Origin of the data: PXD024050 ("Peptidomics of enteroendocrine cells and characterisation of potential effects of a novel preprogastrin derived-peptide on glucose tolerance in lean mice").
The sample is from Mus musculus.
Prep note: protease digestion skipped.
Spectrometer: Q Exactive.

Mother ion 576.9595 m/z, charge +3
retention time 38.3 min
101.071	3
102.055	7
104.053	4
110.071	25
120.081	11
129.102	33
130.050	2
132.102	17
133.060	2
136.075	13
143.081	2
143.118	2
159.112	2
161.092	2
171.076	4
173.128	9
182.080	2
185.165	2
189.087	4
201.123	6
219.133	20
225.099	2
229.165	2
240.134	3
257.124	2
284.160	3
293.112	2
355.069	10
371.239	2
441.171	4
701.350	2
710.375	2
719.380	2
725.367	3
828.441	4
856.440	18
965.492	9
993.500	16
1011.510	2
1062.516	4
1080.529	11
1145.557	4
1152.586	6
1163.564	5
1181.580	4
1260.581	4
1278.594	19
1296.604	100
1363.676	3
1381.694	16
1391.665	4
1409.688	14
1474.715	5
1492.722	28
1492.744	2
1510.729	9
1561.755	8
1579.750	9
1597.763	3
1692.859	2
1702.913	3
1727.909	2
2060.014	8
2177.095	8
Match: LRFQSSHHSTDITSL
P(correct): 0.99
Mods: none
Formula: C74H117N23O25
Calculated monoisotopic mass: 1727.8591 Da
Error: -1.4 ppm
Backbone bonds with an ion: 9 of 14
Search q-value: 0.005
From protein: Endoplasmin (Hsp90b1, P08113)
Protein's organism: Mus musculus
Residues whose order the peaks leave open: L1-S6
Fragment annotation: Q immonium at 101.07; H immonium at 110.07; F immonium at 120.08; y1 at 132.10; internal ST-CO at 161.09; internal ST-H2O at 171.08; internal ST at 189.09; y2-H2O at 201.12; y2 at 219.13; internal SH at 225.10; internal HSTD at 441.17; b6 at 719.38; a7 at 828.44; b7 at 856.44; b8 at 993.50; b9-H2O at 1062.52; b9 at 1080.53; b10-H2O at 1163.56; b10 at 1181.58; b11-H2O at 1278.59; b11 at 1296.60; a12 at 1381.69; b12-H2O at 1391.67; b12 at 1409.69; b13-H2O at 1492.72; b13 at 1510.73; b14-H2O at 1579.75; b14 at 1597.76